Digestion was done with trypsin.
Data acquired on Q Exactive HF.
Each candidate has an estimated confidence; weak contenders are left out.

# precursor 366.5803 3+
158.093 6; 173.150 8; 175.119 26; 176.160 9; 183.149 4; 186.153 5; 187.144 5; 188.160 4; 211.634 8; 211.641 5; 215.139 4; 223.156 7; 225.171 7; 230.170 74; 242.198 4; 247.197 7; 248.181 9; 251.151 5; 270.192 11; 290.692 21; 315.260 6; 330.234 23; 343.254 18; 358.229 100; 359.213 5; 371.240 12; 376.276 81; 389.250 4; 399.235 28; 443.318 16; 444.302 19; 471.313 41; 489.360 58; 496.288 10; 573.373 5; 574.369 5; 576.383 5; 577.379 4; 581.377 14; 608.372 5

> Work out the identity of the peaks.
376.276 (y_1), 489.360 (y_2), 471.313 (y_6^2), 270.192 (b_2), 399.235 (b_3), 496.288 (b_4), 242.198 (a_2), 371.240 (a_3), 230.170 (intact tag)

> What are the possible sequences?
RLEPIIK[TMT6plex]
Chance of being right: 0.99

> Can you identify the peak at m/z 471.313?
At m/z 471.313 the ion is y_6^2, which denotes the last 6 residues (LEPIIK), charge 2+.

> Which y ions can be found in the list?
y1, y2 and y6.

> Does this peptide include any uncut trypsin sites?
Total missed: 1 (after R1).